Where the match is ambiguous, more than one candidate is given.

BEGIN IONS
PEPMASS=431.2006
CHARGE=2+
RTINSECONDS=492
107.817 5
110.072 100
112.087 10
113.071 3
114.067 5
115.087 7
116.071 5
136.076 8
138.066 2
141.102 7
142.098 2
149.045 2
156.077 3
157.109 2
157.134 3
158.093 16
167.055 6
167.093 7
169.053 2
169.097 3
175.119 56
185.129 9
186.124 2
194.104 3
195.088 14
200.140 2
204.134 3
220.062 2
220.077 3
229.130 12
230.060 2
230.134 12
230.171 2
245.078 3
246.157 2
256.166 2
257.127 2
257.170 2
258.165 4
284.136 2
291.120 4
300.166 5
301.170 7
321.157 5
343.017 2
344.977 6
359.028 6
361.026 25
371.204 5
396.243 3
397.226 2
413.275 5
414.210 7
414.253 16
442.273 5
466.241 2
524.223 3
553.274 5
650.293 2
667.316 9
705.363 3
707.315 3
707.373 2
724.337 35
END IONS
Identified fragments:
110.072,H immonium
175.119,y1+
724.337,y7+
158.093,y1-NH3+
195.088,b2+
112.087,R-NH3 immonium
667.316,y6+
136.076,Y immonium
167.093,a2+
553.274,y5+
321.157,y2-NH3+
291.120,b3-H2O+
707.315,y7-NH3+
524.223,b6+
650.293,y6-NH3+
466.241,y4+
157.109,y1-H2O+
Candidate: HGNSGAYR (99%)
Modifications: none
Theoretical neutral mass: 860.3889 Da
Precursor mass error: -2.6 ppm
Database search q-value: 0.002
Measured neutral mass: 860.387 Da
Order not fixed by the main ion series: G5-A6

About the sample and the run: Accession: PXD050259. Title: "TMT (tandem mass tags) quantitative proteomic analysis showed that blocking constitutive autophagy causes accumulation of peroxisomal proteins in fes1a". The sample was taken from Arabidopsis thaliana. The protease here was trypsin. The fragmentation method was HCD, and the measurements were made on Q Exactive HF.